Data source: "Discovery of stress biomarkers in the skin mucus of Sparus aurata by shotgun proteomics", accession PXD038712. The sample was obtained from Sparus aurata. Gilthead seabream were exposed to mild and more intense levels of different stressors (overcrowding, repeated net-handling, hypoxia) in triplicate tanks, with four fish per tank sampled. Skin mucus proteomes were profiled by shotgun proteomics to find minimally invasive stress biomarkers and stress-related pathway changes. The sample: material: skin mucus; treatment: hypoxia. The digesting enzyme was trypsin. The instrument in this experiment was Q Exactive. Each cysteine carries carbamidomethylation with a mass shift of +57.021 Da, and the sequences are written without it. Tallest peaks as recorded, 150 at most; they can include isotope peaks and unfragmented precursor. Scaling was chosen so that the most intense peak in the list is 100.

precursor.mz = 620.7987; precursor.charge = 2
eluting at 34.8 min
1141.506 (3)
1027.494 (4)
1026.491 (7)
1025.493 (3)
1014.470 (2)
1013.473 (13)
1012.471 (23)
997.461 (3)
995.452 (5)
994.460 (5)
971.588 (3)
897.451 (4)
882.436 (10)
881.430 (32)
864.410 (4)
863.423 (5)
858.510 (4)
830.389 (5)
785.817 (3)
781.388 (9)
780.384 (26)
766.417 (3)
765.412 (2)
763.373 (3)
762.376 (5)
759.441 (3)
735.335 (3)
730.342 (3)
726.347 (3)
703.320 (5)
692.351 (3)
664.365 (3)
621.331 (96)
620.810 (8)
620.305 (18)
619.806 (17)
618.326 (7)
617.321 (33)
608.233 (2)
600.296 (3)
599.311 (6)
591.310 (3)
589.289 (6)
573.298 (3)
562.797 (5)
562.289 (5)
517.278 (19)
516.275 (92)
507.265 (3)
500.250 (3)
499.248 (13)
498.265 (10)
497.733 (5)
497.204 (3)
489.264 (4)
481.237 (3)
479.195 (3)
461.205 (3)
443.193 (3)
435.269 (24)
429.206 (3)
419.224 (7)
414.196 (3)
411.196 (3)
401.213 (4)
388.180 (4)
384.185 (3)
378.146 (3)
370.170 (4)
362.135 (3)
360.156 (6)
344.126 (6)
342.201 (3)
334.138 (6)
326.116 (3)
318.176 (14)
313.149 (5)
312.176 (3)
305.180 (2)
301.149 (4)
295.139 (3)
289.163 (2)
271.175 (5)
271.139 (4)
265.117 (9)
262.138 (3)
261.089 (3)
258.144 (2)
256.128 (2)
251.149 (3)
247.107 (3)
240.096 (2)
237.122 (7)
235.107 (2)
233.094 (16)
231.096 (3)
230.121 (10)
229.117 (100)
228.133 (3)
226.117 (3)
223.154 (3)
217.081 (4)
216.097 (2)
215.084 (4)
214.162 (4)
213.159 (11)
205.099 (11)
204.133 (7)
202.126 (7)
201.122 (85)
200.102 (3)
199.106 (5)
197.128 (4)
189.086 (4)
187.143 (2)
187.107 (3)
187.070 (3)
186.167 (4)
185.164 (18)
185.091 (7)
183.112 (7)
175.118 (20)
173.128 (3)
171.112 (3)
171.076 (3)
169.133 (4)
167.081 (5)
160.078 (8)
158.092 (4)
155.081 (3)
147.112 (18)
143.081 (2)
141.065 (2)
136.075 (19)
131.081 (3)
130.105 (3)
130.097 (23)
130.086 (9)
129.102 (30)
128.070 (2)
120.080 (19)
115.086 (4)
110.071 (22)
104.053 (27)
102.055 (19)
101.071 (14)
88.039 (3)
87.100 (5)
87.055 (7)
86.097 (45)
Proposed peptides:
  VEMTYTPTNGK (confident)
Modified residues: none | Theoretical neutral mass: 1239.5805 Da | Precursor error: +1.9 ppm | Bond coverage: 10 of 10 | Order not fixed by the main ion series: none
Marked peaks: 229.117 = b2+, 516.275 = y5+, 201.122 = a2+, 617.321 = y6+, 881.430 = y8+, 129.102 = y1-H2O+, 104.053 = Imm-M, 780.384 = y7+, 1012.471 = y9+, 136.075 = Imm-Y, 517.278 = y5+ isotope, 102.055 = Imm-E, 147.112 = y1+, 233.094 = int MT, 318.176 = y3+, 499.248 = y5-NH3+, 1013.473 = y9+ isotope, 205.099 = int MT-CO, 882.436 = y8+ isotope, 230.121 = b2+ isotope, 498.265 = y5-H2O+, 130.086 = y1-NH3+, 781.388 = y7+ isotope, 265.117 = int TY, 237.122 = int TY-CO, 419.224 = y4+, 204.133 = y2+, 202.126 = a2+ isotope, 618.326 = y6+ isotope, 87.055 = Imm-N, 360.156 = b3+, 599.311 = y6-H2O+, 344.126 = int EMT-H2O, 995.452 = y9-NH3+, 497.733 = y9-H2O++, 313.149 = int PTN, 762.376 = y7-H2O+, 199.106 = int TP, 994.460 = y9-H2O+, 863.423 = y8-H2O+, 301.149 = y3-NH3+, 401.213 = y4-H2O+, 215.084 = int MT-H2O, 370.170 = int PTNG, 864.410 = y8-NH3+, 171.112 = int TP-CO, 461.205 = b4+, 500.250 = y5-NH3+ isotope, 362.135 = int EMT, 261.089 = int EM, 763.373 = y7-H2O+ isotope, 600.296 = y6-NH3+, 1141.506 = y10+, 414.196 = int TPTN, 443.193 = b4-H2O+, 187.107 = y2-NH3+, 497.204 = int MTYT, 295.139 = int PTN-H2O, 247.107 = int TY-H2O, 130.105 = y1-H2O+ isotope, 216.097 = int TN, 1014.470 = y9+ 2nd isotope